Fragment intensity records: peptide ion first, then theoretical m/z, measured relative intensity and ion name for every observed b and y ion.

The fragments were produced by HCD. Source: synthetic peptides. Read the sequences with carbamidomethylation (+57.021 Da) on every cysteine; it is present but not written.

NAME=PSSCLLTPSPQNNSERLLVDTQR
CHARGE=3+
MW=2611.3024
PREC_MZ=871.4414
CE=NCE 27
| ProductMz | I(rel) (%) | annotation |
| --- | --- | --- |
| 927.477 | 100 | y16^2 |
| 978.001 | 55 | y17^2 |
| 1034.543 | 29 | y18^2 |
| 658.323 | 12 | b6 |
| 759.371 | 12 | b7 |
| 545.239 | 11 | b5 |
| 404.225 | 9 | y3 |
| 1091.085 | 9 | y19^2 |
| 432.155 | 7 | b4 |
| 835.434 | 6 | y14^2 |
| 1214.616 | 6 | y21^2 |
| 1258.132 | 4 | y22^2 |
| 1171.100 | 4 | y20^2 |
| 185.092 | 3 | b2 |
| 878.950 | 3 | y15^2 |
| 272.124 | 3 | b3 |
| 1105.050 | 2 | b20^2 |
| 175.119 | 1 | y1 |
| 943.455 | 1 | b9 |
| 519.252 | 1 | y4 |
| 665.857 | 1 | y11^2 |
//

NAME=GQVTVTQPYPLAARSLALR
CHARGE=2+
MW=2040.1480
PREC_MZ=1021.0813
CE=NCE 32
| ProductMz | I(rel) (%) | annotation |
| --- | --- | --- |
| 175.119 | 100 | y1 |
| 186.087 | 57 | b2 |
| 1327.784 | 43 | y12 |
| 386.203 | 39 | b4 |
| 664.396 | 36 | y12^2 |
| 285.156 | 25 | b3 |
| 485.272 | 15 | b5 |
| 879.007 | 15 | y16^2 |
| 1867.044 | 15 | b18 |
| 778.949 | 13 | y14^2 |
| 586.320 | 12 | b6 |
| 559.356 | 12 | y5 |
| 1067.668 | 11 | y10 |
| 714.378 | 10 | b7 |
| 974.494 | 9 | b9 |
| 1655.959 | 8 | y15 |
| 728.425 | 7 | y13^2 |
| 288.203 | 6 | y2 |
//

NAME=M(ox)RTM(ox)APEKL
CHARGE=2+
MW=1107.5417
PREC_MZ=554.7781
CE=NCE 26
| ProductMz | I(rel) (%) | annotation |
| --- | --- | --- |
| 849.359 | 100 | b7 |
| 623.264 | 61 | b5 |
| 260.197 | 35 | y2 |
| 489.231 | 23 | b8^2 |
| 486.292 | 15 | y4 |
| 552.227 | 7 | b4 |
| 425.183 | 5 | b7^2 |
| 557.329 | 5 | y5 |
| 977.454 | 4 | b8 |
| 360.662 | 4 | b6^2 |
| 405.191 | 3 | b3 |
//

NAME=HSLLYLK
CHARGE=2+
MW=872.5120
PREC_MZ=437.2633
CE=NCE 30
| ProductMz | I(rel) (%) | annotation |
| --- | --- | --- |
| 614.330 | 100 | b5 |
| 147.113 | 97 | y1 |
| 451.266 | 91 | b4 |
| 736.460 | 69 | y6 |
| 225.098 | 63 | b2 |
| 260.197 | 43 | y2 |
| 423.260 | 39 | y3 |
| 338.182 | 35 | b3 |
| 649.428 | 21 | y5 |
| 727.414 | 17 | b6 |
| 536.344 | 14 | y4 |
//

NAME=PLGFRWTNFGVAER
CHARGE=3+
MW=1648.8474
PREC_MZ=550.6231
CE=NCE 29
| ProductMz | I(rel) (%) | annotation |
| --- | --- | --- |
| 720.363 | 100 | y12^2 |
| 776.905 | 50 | y13^2 |
| 531.289 | 15 | y5 |
| 211.144 | 9 | b2 |
| 175.119 | 6 | y1 |
| 375.199 | 6 | y3 |
| 486.756 | 5 | b8^2 |
| 678.357 | 5 | y6 |
| 691.852 | 4 | y11^2 |
| 474.267 | 4 | y4 |
| 972.505 | 3 | b8 |
| 792.400 | 2 | y7 |
| 560.290 | 2 | b9^2 |
| 429.735 | 2 | b7^2 |
| 339.682 | 2 | y6^2 |
| 268.166 | 2 | b3 |
| 588.801 | 2 | b10^2 |
| 858.462 | 2 | b7 |
| 618.318 | 1 | y10^2 |
| 304.162 | 1 | y2 |
| 1079.527 | 1 | y9 |
| 1176.595 | 1 | b10 |
| 286.171 | 1 | b5^2 |
| 893.448 | 1 | y8 |
| 266.148 | 1 | y5^2 |
//

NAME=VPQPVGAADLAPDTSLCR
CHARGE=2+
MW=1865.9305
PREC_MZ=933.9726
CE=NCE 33
| ProductMz | I(rel) (%) | annotation |
| --- | --- | --- |
| 848.393 | 100 | y7 |
| 1542.758 | 74 | y15 |
| 1346.637 | 65 | y13 |
| 636.313 | 59 | y5 |
| 919.430 | 54 | y8 |
| 1032.514 | 54 | y9 |
| 325.187 | 48 | b3 |
| 771.883 | 44 | y15^2 |
| 1218.578 | 39 | y11 |
| 1147.541 | 33 | y10 |
| 197.128 | 31 | b2 |
| 422.240 | 22 | b4 |
| 884.438 | 19 | y17^2 |
| 1289.615 | 19 | y12 |
| 1445.705 | 13 | y14 |
| 521.308 | 11 | b5 |
| 835.431 | 7 | b9 |
| 649.367 | 7 | b7 |
| 535.266 | 6 | y4 |
| 175.119 | 6 | y1 |
| 1019.552 | 5 | b11 |
| 578.330 | 5 | b6 |
| 1670.817 | 4 | y16 |
| 835.912 | 4 | y16^2 |
| 335.150 | 4 | y2 |
| 720.404 | 3 | b8 |
| 751.340 | 3 | y6 |
| 948.515 | 3 | b10 |
| 448.234 | 3 | y3 |
| 1231.632 | 1 | b13 |
| 723.356 | 1 | y14^2 |
//

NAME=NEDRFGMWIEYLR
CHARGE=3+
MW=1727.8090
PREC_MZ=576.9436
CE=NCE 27
| ProductMz | I(rel) (%) | annotation |
| --- | --- | --- |
| 580.309 | 100 | y4 |
| 693.393 | 55 | y5 |
| 850.351 | 47 | b7 |
| 743.369 | 40 | y11^2 |
| 1036.431 | 33 | b8 |
| 451.266 | 28 | y3 |
| 879.472 | 21 | y6 |
| 518.719 | 12 | b8^2 |
| 807.890 | 12 | y12^2 |
| 719.311 | 11 | b6 |
| 347.200 | 10 | y5^2 |
| 440.240 | 10 | y6^2 |
| 175.119 | 7 | y1 |
| 244.093 | 6 | b2 |
| 288.203 | 5 | y2 |
| 685.856 | 4 | y10^2 |
| 575.261 | 3 | b9^2 |
| 1149.515 | 1 | b9 |
| 425.679 | 1 | b7^2 |
| 515.221 | 1 | b4 |
//

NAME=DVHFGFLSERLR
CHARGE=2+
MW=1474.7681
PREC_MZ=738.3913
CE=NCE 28
| ProductMz | I(rel) (%) | annotation |
| --- | --- | --- |
| 680.878 | 100 | y11^2 |
| 631.344 | 26 | y10^2 |
| 352.162 | 23 | b3 |
| 352.164 | 23 | b6^2 |
| 175.119 | 11 | y1 |
| 977.553 | 11 | y8 |
| 444.304 | 10 | y3 |
| 1124.621 | 8 | y9 |
| 499.230 | 7 | b4 |
| 1301.664 | 6 | b11 |
| 1032.479 | 5 | b9 |
| 773.463 | 4 | y6 |
| 703.320 | 4 | b6 |
| 562.814 | 3 | y9^2 |
| 288.203 | 2 | y2 |
| 816.404 | 2 | b7 |
| 920.531 | 2 | y7 |
| 1188.580 | 2 | b10 |
| 556.251 | 1 | b5 |
//

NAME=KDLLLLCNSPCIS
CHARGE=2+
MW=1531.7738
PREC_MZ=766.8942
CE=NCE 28
| ProductMz | I(rel) (%) | annotation |
| --- | --- | --- |
| 476.217 | 100 | y4 |
| 696.465 | 89 | b6 |
| 583.381 | 87 | b5 |
| 1057.571 | 58 | b9 |
| 470.297 | 47 | b4 |
| 357.213 | 31 | b3 |
| 1314.654 | 29 | b11 |
| 219.134 | 26 | y2 |
| 657.831 | 24 | b11^2 |
| 529.289 | 21 | b9^2 |
| 856.496 | 20 | b7 |
| 563.249 | 19 | y5 |
| 837.323 | 17 | y7 |
| 244.129 | 17 | b2 |
| 970.539 | 17 | b8 |
| 950.407 | 16 | y8 |
| 379.165 | 10 | y3 |
| 577.816 | 9 | b10^2 |
| 1063.491 | 6 | y9 |
| 677.292 | 5 | y6 |
| 485.773 | 3 | b8^2 |
| 1154.624 | 3 | b10 |
//

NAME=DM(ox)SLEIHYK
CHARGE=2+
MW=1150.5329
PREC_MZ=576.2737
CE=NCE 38
| ProductMz | I(rel) (%) | annotation |
| --- | --- | --- |
| 147.113 | 100 | y1 |
| 447.235 | 69 | y3 |
| 263.070 | 63 | b2 |
| 889.478 | 54 | y7 |
| 310.176 | 51 | y2 |
| 689.362 | 42 | y5 |
| 560.319 | 33 | y4 |
| 802.446 | 27 | y6 |
| 350.102 | 19 | b3 |
//

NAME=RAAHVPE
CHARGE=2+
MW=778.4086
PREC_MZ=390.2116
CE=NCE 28
| ProductMz | I(rel) (%) | annotation |
| --- | --- | --- |
| 245.113 | 100 | y2 |
| 436.242 | 44 | b4 |
| 535.310 | 32 | b5 |
| 218.624 | 10 | b4^2 |
| 299.183 | 3 | b3 |
| 148.060 | 3 | y1 |
| 268.159 | 2 | b5^2 |
| 228.146 | 1 | b2 |
| 344.182 | 1 | y3 |
//

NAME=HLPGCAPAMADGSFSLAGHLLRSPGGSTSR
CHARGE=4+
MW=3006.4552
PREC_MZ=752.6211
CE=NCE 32
| ProductMz | I(rel) (%) | annotation |
| --- | --- | --- |
| 251.150 | 100 | b2 |
| 798.434 | 57 | y16^2 |
| 804.382 | 50 | b8 |
| 943.995 | 48 | y19^2 |
| 698.376 | 46 | y14^2 |
| 1001.509 | 41 | y20^2 |
| 1186.592 | 36 | y24^2 |
| 871.968 | 36 | y17^2 |
| 662.858 | 35 | y13^2 |
| 1037.027 | 31 | y21^2 |
| 367.176 | 28 | b7^2 |
| 754.918 | 28 | y15^2 |
| 919.778 | 24 | y28^3 |
| 402.695 | 20 | b8^2 |
| 791.397 | 16 | y24^3 |
| 935.423 | 16 | b9 |
| 915.484 | 15 | y18^2 |
| 1102.547 | 14 | y22^2 |
| 175.119 | 13 | y1 |
| 318.650 | 13 | b6^2 |
| 634.347 | 11 | y12^2 |
| 565.255 | 10 | b5 |
| 748.358 | 10 | y8 |
| 468.215 | 9 | b9^2 |
| 503.733 | 9 | b10^2 |
| 735.367 | 8 | y22^3 |
| 581.648 | 8 | y17^3 |
| 532.625 | 7 | y16^3 |
| 661.326 | 7 | y7 |
| 565.817 | 7 | y11^2 |
| 1138.066 | 7 | y23^2 |
| 1222.602 | 7 | b24^2 |
| 283.131 | 6 | b5^2 |
| 509.275 | 5 | y10^2 |
| 610.659 | 5 | y18^3 |
| 629.666 | 5 | y19^3 |
| 503.615 | 5 | y15^3 |
| 1222.111 | 4 | y25^2 |
| 668.008 | 4 | y20^3 |
| 423.234 | 3 | y12^3 |
| 815.404 | 3 | b24^3 |
| 691.687 | 3 | y21^3 |
| 450.231 | 3 | y4 |
| 465.920 | 3 | y14^3 |
| 633.274 | 3 | b13^2 |
| 331.167 | 2 | y7^2 |
| 363.199 | 2 | y3 |
| 405.224 | 2 | b4 |
| 452.733 | 2 | y9^2 |
//